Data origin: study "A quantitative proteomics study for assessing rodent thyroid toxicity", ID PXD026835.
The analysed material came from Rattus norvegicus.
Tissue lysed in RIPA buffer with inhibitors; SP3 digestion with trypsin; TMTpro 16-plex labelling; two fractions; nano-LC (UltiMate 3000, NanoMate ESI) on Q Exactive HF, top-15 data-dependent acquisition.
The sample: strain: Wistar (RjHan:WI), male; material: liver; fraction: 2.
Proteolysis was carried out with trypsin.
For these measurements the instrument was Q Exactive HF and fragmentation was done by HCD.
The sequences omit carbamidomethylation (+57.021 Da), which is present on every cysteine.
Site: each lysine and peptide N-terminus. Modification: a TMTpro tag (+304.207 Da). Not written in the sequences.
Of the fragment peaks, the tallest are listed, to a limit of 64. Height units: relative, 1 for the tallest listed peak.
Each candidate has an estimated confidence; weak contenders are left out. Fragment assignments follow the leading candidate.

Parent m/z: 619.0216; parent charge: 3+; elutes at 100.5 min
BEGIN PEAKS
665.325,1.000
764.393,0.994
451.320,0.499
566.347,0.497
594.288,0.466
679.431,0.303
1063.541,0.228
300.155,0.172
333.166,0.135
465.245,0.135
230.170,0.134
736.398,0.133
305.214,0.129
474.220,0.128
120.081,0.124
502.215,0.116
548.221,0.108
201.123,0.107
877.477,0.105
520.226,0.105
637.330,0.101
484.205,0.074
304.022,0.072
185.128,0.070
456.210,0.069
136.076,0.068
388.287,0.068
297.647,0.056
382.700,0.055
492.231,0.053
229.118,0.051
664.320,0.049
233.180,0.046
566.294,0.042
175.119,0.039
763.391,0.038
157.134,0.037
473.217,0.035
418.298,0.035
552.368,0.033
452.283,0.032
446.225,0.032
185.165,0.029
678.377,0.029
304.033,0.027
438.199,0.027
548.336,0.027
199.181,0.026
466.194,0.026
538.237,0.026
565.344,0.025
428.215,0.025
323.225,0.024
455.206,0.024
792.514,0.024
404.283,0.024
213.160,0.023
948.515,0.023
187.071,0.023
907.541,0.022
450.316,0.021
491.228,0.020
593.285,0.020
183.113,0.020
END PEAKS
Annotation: 157.134 -> internal IA-CO, 185.128 -> internal IA, 185.165 -> internal VI-CO, 187.071 -> internal AD, 201.123 -> internal DI-CO, 213.160 -> internal VI, 229.118 -> internal DI, 300.155 -> internal EAV, 305.214 -> tag ion, 451.320 -> y1, 465.245 -> b1, 548.336 -> y2-H2O, 566.294 -> a2, 566.347 -> y2, 594.288 -> b2, 637.330 -> a3, 665.325 -> b3, 679.431 -> y3, 736.398 -> a4, 764.393 -> b4, 792.514 -> y4, 877.477 -> b5, 907.541 -> y5, 948.515 -> b6, 1063.541 -> b7
First choice: CEAVIADILDK (0.99)
Modified residues: only the fixed ones
Formula: C69[13C]14H141N15[15N]4O25S
Calculated mass: 1854.0418 Da
Precursor mass error: +0.6 ppm
Bond coverage: 10 of 10
Protein match: Peroxisomal multifunctional enzyme type 2 (Hsd17b4, P97852)
Precursor neutral mass: 1854.043 Da
Order not shown by the fragments: none